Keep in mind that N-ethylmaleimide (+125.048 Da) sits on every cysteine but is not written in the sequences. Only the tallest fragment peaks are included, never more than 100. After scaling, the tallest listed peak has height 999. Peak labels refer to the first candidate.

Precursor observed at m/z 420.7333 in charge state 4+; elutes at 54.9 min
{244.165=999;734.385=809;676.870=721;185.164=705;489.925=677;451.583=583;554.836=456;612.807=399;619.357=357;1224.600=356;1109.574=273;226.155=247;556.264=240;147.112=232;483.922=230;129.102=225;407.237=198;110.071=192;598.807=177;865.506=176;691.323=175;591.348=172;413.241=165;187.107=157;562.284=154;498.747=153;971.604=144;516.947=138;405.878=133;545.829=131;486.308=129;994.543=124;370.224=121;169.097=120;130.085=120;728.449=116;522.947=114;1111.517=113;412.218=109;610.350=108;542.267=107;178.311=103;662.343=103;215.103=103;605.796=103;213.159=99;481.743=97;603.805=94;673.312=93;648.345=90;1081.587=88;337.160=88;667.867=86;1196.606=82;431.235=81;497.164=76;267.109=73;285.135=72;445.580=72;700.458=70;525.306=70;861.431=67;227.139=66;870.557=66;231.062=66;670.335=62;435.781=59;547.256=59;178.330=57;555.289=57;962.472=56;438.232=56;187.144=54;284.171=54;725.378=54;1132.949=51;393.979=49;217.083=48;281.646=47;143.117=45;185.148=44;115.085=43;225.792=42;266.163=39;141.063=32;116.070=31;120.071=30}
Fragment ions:
| m/z | ion |
|---|---|
| 147.112 | y1 +K |
| 244.165 | y2 +P |
| 870.557 | y7 |
| 435.781 | y7^2 |
| 971.604 | y8 +T |
| 486.308 | y8^2 |
| 554.836 | y9^2 +H |
| 370.224 | y9^3 |
| 619.357 | y10^2 +E |
| 413.241 | y10^3 |
| 676.870 | y11^2 +N(+0.98) |
| 451.583 | y11^3 |
| 734.385 | y12^2 +D |
| 489.925 | y12^3 |
| 522.947 | y13^3 +V |
| 213.159 | b2 +LV |
| 662.343 | b11^2 |
| 129.102 | y1-H2O |
| 130.085 | y1-NH3 |
| 226.155 | y2-H2O |
| 227.139 | y2-NH3 |
| 545.829 | y9-H2O^2 |
| 610.350 | y10-H2O^2 |
| 667.867 | y11-H2O^2 |
| 725.378 | y12-H2O^2 |
| 185.164 | a2 |
| 187.107 | internal-VD-CO |
| 215.103 | internal-VD |
| 231.062 | internal-DN(+0.98) |
| 267.109 | internal-EH |
| 497.164 | internal-DN(+0.98)EH |
| 110.071 | imm. H |
Candidates, best first:
#1 LVDN(+0.98)EHTIRPFIPK (98%)
Monoisotopic mass: 1678.9043 Da
Mass error: -0.1 ppm
Share of listed intensity explained: 58%
Observed mass: 1678.904 Da

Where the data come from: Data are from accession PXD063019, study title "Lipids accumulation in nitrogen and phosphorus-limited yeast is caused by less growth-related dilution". The study's record names Yarrowia lipolytica and Rhodotorula toruloides. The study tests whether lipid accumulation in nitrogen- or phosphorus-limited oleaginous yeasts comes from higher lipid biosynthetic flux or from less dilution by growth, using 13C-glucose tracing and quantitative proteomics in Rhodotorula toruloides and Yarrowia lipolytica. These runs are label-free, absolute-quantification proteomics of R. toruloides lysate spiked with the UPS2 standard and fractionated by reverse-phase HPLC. Sample details: strain: IFO0880; material: cells; method: label-free data-dependent acquisition, Orbitrap Fusion Lumos. Proteins were digested with trypsin. Ions fragmented via HCD.